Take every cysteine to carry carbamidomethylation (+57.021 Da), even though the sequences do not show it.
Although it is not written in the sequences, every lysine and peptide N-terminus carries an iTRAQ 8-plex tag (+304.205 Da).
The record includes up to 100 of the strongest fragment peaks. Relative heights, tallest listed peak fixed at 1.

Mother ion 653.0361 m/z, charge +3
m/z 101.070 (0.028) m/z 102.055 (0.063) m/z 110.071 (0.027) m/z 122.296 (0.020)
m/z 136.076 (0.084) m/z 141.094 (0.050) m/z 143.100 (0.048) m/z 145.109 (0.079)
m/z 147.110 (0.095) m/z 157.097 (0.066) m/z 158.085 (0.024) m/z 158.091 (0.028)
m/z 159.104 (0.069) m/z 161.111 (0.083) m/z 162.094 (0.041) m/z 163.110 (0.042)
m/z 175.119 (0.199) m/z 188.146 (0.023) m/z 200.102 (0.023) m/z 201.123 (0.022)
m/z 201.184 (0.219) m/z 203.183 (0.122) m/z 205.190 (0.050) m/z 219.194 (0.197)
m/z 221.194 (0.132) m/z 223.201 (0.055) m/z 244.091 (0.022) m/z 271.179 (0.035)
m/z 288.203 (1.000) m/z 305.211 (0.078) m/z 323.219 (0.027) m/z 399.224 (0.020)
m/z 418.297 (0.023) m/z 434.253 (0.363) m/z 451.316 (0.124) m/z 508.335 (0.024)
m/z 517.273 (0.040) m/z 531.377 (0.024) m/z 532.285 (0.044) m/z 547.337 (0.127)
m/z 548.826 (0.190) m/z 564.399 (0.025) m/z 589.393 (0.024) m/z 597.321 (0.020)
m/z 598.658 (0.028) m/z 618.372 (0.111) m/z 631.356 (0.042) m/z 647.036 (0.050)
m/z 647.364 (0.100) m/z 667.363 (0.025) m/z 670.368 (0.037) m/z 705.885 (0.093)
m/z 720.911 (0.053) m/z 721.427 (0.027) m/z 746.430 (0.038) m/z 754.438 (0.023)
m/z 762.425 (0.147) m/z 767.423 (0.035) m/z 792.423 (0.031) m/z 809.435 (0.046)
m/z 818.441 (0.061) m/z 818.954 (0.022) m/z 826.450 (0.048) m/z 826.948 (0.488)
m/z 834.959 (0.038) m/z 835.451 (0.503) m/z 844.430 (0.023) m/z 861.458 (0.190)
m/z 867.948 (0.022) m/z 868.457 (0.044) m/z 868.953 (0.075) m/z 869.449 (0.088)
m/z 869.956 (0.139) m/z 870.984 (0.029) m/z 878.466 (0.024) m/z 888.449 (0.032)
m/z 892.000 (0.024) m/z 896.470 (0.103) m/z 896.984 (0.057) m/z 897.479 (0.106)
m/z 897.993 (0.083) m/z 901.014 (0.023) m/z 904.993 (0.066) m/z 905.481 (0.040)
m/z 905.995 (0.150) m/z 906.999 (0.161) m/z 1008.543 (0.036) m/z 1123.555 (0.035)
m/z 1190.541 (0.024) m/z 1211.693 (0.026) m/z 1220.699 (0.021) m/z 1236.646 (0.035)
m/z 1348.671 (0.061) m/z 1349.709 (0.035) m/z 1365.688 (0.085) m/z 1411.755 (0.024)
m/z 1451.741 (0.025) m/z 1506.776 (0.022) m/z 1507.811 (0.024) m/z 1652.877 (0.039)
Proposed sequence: EIAQDFKNDLR
Estimated probability: 99%
Modified residues: only the fixed ones
Elemental formula: C72[13C]14H141N23[15N]2O26
Theoretical neutral mass: 1956.0890 Da
Mass error: -1.3 ppm
Share of listed intensity explained: 52%
Cleavages seen: 9 of 10
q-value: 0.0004
Source protein: Histone H3 (PTTT1_LOCUS25615, A0A8J9S7E1)
Precursor neutral mass: 1956.086 Da
Interpreted peaks: {"y1": 175.119, "y2": 288.203, "y4": 517.273, "y6²⁺": 548.826, "y8²⁺": 670.368, "y9²⁺": 705.885, "y10²⁺": 762.425, "b1": 434.253, "b2": 547.337, "b3": 618.372, "b4": 746.430, "b5": 861.458, "b6": 1008.543, "b7²⁺": 720.911, "b9²⁺": 835.451, "b10²⁺": 892.000, "y1-NH3": 158.091, "y2-NH3": 271.179, "y7-H2O²⁺": 597.321, "b5-NH3": 844.430, "b9-NH3": 1652.877, "b9-H2O²⁺": 826.450, "b9-NH3²⁺": 826.948, "p-H2O³⁺": 647.036, "p-NH3³⁺": 647.364, "AQ internal": 200.102, "QD internal": 244.091, "imm Q": 101.070, "imm E": 102.055, "tag ion": 305.211}

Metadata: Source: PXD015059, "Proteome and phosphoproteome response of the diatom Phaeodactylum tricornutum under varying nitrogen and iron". In terms of species, the sample is from Phaeodactylum tricornutum. Proteolysis was carried out with trypsin. Measurements were performed with LTQ Orbitrap Velos as the instrument.